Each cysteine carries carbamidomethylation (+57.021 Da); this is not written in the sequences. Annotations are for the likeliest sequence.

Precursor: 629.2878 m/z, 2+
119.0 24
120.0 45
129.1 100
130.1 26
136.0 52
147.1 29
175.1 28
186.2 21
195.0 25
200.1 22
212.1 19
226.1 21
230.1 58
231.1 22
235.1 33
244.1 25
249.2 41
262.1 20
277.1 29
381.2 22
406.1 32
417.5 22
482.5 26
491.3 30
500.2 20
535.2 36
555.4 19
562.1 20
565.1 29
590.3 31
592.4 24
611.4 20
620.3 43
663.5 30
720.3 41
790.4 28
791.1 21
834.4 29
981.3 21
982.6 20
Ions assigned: y1 +R = 175.1 | y4 +EAC = 535.2 | y6 +GK = 720.3 | y7 +N = 834.4 | y8 +F = 981.3 | y8 2+ = 491.3 | b2 +EF = 277.1 | a2 = 249.2 | y3 or b3-H2O = 406.1 | p-H2O 2+ = 620.3 | F immonium = 120.0
Shortlist:
- EFFNGKEACR (99%)
Modified residues: only the fixed ones; Molecular formula: C54H80N16O17S; Share of listed intensity explained: 31%; Cleavages seen: 5 of 9; Residues the ladder does not order: E1-F2, G5-K6, E7-C9

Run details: This one is from Plasmodium berghei anka. Experimental condition: strain: ANKA. Fragment m/z values are accurate only to about 0.5.